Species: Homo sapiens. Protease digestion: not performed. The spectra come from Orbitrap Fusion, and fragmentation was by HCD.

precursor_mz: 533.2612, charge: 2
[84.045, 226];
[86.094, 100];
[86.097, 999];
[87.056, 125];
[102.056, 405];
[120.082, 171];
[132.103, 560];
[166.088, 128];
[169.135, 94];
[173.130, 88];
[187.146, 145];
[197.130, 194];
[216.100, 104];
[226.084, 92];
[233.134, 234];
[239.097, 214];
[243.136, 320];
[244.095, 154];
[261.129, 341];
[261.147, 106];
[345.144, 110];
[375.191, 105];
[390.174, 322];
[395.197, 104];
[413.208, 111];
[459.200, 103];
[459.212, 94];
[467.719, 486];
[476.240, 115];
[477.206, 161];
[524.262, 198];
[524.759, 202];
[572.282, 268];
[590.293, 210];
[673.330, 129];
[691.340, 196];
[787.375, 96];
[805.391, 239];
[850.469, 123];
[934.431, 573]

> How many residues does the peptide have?
Peptide length = 9 residues.

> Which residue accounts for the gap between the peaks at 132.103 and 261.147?
Subtraction gives 129.044, which matches the residue mass of glutamate (E) (129.043).

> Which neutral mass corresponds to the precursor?
Applying (m/z − 1.00728) × 2 yields 1064.508 Da.

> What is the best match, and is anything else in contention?
M[+15.9949]LESITNEL (secure)

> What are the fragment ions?
y(1) +L 132.103
y(2) +E 261.147
y(3) +N 375.191
y(4) +T 476.240
b(2) +M[+15.9949]L 261.129
b(3) +E 390.174
b(4) +S 477.206
b(5) +I 590.293
b(6) +T 691.340
b(7) +N 805.391
b(8) +E 934.431
y(2)-18 243.136
y(4)-17 459.212
b(2)-64 197.130
b(4)-64 413.208
b(4)-18 459.200
b(5)-18 572.282
b(6)-18 673.330
b(7)-18 787.375
a(2) 233.134
precursor-18^2+ 524.262
internal TN 216.100
internal NE-18 226.084
internal NE 244.095
internal TNE 345.144
imm E-18 84.045
imm L/I 86.097
imm N 87.056
imm E 102.056
precursor-18^2+ 13C 524.759

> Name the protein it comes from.
Enhancer of mRNA-decapping protein 3 (EDC3, Q96F86), residues 374 to 382.

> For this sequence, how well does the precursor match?
By calculation the m/z is 533.2603, which means an error of +1.8 ppm.

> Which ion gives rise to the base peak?
m/z 86.097 represents imm L/I, namely the immonium ion of leucine or isoleucine.

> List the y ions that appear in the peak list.
y1, y2, y3 and y4.